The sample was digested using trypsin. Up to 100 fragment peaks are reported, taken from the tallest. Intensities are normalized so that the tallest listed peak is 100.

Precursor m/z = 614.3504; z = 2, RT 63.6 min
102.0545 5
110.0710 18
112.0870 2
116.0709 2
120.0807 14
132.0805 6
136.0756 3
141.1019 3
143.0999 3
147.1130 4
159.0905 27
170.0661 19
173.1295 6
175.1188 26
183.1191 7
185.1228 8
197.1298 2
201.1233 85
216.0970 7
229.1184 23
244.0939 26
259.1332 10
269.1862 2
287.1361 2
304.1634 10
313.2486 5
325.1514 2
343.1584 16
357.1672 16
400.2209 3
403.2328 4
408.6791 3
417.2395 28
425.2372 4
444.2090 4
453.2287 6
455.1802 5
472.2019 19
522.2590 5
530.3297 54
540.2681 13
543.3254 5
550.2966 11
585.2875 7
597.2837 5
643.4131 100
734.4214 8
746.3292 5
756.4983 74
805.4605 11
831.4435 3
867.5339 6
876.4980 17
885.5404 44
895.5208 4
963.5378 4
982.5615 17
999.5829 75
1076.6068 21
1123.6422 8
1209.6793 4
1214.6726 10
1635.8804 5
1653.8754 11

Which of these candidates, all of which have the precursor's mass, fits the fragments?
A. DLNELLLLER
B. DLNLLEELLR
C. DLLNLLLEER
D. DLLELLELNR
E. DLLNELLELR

A

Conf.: 99%
What each peak is: 102.0545 is imm. E; 112.0870 is imm. R-NH3; 175.1188 is y1; 201.1233 is a2; 216.0970 is internal-NE-CO; 229.1184 is b2; 244.0939 is internal-NE; 287.1361 is y2-NH3; 304.1634 is y2; 325.1514 is b3-H2O; 343.1584 is b3; 400.2209 is y3-NH3; 444.2090 is a4; 455.1802 is b4-NH3; 472.2019 is b4; 530.3297 is y4; 585.2875 is b5; 643.4131 is y5; 756.4983 is y6; 867.5339 is y7-H2O; 885.5404 is y7; 982.5615 is y8-NH3; 999.5829 is y8